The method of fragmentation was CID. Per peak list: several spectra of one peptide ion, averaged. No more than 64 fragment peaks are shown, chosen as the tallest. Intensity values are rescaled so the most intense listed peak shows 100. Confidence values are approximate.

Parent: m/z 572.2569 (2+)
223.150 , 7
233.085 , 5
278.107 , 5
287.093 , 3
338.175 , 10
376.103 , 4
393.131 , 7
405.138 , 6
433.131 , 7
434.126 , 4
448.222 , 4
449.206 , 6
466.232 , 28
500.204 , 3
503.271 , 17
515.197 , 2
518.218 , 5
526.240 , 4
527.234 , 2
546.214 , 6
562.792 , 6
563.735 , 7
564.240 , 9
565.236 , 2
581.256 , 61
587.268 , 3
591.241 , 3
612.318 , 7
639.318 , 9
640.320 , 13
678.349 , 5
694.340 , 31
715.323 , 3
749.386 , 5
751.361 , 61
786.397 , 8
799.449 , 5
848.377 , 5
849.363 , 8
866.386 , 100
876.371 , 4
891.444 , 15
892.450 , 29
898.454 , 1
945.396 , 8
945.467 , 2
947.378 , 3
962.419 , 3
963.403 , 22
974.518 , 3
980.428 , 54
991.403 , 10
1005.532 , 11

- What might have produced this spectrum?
  1. YNDGLDQYR [0.99]

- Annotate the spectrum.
  338.175 y2 +YR | 466.232 y3 +Q | 581.256 y4 +D | 694.340 y5 +L | 751.361 y6 +G | 866.386 y7 +D | 980.428 y8 +N | 278.107 b2 +YN | 393.131 b3 +D | 448.222 y3-H2O | 449.206 y3-NH3 | 564.240 y4-NH3 | 848.377 y7-H2O | 849.363 y7-NH3 | 962.419 y8-H2O | 963.403 y8-NH3 | 376.103 b3-NH3 | 433.131 b4-NH3 | 546.214 b5-NH3 | 563.735 parent-NH3 2+ | 287.093 int NDG | 434.126 b4-NH3 isotope | 565.236 y4-NH3 isotope